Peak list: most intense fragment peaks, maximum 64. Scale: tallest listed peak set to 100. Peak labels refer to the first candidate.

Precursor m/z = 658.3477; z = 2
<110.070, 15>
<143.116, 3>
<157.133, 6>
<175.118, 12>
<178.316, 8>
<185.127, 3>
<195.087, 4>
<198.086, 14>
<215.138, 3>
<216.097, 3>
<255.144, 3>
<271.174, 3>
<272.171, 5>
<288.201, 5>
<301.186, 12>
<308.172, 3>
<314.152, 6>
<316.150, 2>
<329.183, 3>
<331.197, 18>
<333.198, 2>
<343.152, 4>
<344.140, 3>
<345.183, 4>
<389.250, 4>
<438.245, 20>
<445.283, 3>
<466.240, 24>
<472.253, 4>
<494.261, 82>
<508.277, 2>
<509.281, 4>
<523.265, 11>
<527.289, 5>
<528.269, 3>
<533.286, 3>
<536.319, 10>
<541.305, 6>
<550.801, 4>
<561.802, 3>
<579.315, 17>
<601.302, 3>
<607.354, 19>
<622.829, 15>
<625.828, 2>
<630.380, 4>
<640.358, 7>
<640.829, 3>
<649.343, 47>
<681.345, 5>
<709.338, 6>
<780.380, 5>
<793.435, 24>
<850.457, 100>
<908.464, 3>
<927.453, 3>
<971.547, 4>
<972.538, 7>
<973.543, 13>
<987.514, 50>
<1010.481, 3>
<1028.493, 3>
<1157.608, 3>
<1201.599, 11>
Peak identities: 175.118 y(1)+ +R, 288.201 y(2)+ +L, 389.250 y(3)+ +T, 536.319 y(4)+ +F, 607.354 y(5)+ +A, 793.435 y(6)+ +W, 850.457 y(7)+ +G, 987.514 y(8)+ +H, 494.261 y(8)++, 550.801 y(9)++ +L, 1157.608 y(10)+ +G, 579.315 y(10)++, 622.829 y(11)++ +S, 216.097 b(3)+ +ASG, 329.183 b(4)+ +L, 466.240 b(5)+ +H, 523.265 b(6)+ +G, 709.338 b(7)+ +W, 780.380 b(8)+ +A, 927.453 b(9)+ +F, 1028.493 b(10)+ +T, 271.174 y(2)-NH3+, 198.086 b(3)-H2O+, 1010.481 b(10)-H2O+, 301.186 a(4)+, 438.245 a(5)+, 681.345 a(7)+, 649.343 prec-H2O++, 195.087 int HG, 215.138 int TL, 308.172 int GLH, 110.070 Imm-H
Interpretation: ASGLHGWAFTLR (prob. 0.75); ASGLHGWAFTIR (prob. 0.25)
Measured neutral mass: 1314.681 Da

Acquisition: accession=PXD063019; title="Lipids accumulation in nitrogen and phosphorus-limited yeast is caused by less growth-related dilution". Species listed for the study: Yarrowia lipolytica and Rhodotorula toruloides. Recorded for this sample: strain: IFO0880; material: cells; method: label-free data-dependent acquisition, Orbitrap Fusion Lumos. Protease: trypsin. Ion dissociation was performed by HCD.